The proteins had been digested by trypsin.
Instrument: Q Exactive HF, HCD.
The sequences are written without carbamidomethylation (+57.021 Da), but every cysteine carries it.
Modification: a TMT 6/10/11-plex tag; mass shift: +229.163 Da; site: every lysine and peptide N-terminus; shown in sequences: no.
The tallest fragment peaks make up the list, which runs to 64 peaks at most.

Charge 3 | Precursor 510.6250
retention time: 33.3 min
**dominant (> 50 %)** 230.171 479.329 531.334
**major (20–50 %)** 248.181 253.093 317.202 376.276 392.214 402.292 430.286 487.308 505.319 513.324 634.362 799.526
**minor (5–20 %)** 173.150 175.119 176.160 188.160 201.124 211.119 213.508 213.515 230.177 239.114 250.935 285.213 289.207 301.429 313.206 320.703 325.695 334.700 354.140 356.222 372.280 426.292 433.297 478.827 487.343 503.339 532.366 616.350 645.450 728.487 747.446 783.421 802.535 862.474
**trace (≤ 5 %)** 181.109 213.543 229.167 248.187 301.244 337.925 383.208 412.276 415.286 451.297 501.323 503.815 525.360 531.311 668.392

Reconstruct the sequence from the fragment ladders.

The precursor ion (m/z 510.6250, charge 3+) has a neutral mass of 1528.853 Da.

y ions, from the C-terminus, starting at water plus a proton (19.018):
y1 376.276: +357.258 = K(+229.16)
y2 505.319: +129.043 = E
y3 634.362: +129.043 = E
y4 747.446: +113.084 = L/I
y5 862.474: +115.028 = D
From the last y ion up to MH+: 667.39 = a stretch of undetermined residues

b series (read from the N-terminus; start 1.007, a proton):
b1 317.202: +316.195 = S with the terminal +229.16
b2 430.286: +113.084 = L/I
b3 531.334: +101.048 = T
b4 668.392: +137.058 = H
b5 783.421: +115.029 = D

The spectrum is assigned to SITHDIEEK, calculated mass 1528.850 Da. The masses do not tell L from I, so that choice is not read from the ladders.

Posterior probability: 99%
Peak labels: 531.334 b3 | 230.171 whole tag | 376.276 y1 | 392.214 b5++ | 430.286 b2 | 634.362 y3 | 317.202 b1 | 513.324 b3-H2O | 505.319 y2 | 487.308 y2-H2O | 253.093 int(HD) | 402.292 a2 | 503.339 a3 | 747.446 y4 | 862.474 y5 | 616.350 y3-H2O | 783.421 b5 | 334.700 b4++ | 325.695 b4-H2O++ | 354.140 int(THD) | 239.114 int(TH) | 211.119 int(TH-CO) | 289.207 a1 | 668.392 b4 | 412.276 b2-H2O | 383.208 b5-H2O++